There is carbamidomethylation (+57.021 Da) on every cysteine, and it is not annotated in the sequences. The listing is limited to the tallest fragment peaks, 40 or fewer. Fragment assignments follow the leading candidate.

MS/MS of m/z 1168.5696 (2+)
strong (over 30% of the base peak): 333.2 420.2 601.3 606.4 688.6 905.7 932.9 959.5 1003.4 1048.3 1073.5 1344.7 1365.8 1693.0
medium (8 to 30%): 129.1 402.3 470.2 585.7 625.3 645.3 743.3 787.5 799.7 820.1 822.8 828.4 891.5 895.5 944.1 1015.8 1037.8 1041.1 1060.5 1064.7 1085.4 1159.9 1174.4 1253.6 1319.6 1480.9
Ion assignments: b2 or y1-H2O = 129.1, y2 = 333.2, b4-H2O = 402.3, b4 = 420.2, y5 = 606.4, b6 = 645.3, prec-H2O²⁺ = 1159.9
Sequence: AGKYPQPDDKAFQAAAASADWK
Reliability: 60%
Neutral mass: 2335.125 Da

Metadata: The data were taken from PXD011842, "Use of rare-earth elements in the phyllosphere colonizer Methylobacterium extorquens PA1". Species: Methylorubrum extorquens PA1. Recorded for this sample: strain: PA1; material: bacterial cells; setting: in planta (Arabidopsis thaliana phyllosphere). Protein cleavage by trypsin. Mass spectrometer Orbitrap Fusion, fragmentation HCD. MS2 resolution: low (0.5 m/z tolerance).